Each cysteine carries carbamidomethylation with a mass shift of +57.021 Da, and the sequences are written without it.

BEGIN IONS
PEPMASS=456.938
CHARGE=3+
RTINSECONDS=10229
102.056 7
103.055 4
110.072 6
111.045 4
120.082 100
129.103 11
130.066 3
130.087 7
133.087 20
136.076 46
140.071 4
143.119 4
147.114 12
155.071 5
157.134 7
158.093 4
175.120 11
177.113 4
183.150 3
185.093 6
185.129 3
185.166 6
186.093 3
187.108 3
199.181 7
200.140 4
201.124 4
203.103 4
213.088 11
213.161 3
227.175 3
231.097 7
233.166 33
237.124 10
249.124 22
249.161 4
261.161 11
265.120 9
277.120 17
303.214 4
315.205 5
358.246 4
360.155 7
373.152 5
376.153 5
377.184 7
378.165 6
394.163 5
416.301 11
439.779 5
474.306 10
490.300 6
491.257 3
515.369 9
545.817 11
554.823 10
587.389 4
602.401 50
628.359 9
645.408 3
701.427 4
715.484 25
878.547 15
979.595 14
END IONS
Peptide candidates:
1) LFETYLSVLRK 99%
Modifications: none | Theoretical neutral mass: 1367.7813 Da | Share of listed intensity explained: 79% | Backbone bonds with an ion: 10 of 10 | Protein's organism: Homo sapiens | Neutral mass: 1367.792 Da
Peak annotations: 102.056 (immonium E); 120.082 (immonium F); 129.103 (y1-H2O); 130.087 (y1-NH3); 136.076 (immonium Y); 147.114 (y1); 185.166 (int VL-CO); 187.108 (int SV); 200.140 (y3-NH3(2+)); 201.124 (int LS); 203.103 (int ET-CO); 213.088 (int ET-H2O); 213.161 (int VL); 231.097 (int ET); 233.166 (a2); 237.124 (int TY-CO); 249.124 (int FE-CO); 261.161 (b2); 265.120 (int TY); 277.120 (int FE); 303.214 (y2); 358.246 (y6(2+)); 360.155 (int FET-H2O); 376.153 (int ETY-H2O); 378.165 (int FET); 394.163 (int ETY); 416.301 (y3); 439.779 (y7(2+)); 490.300 (y8(2+)); 491.257 (b4); 515.369 (y4); 545.817 (y9-H2O(2+)); 554.823 (y9(2+)); 602.401 (y5); 628.359 (y10(2+)); 715.484 (y6); 878.547 (y7); 979.595 (y8)

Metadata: Sample origin: Homo sapiens. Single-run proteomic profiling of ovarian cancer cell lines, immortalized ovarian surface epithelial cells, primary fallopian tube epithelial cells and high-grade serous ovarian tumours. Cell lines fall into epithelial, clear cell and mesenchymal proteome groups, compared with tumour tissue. Sample details: material: cell line; clinical group: cervical cancer; strain: ME180C13. The technique used to fragment the peptides was HCD.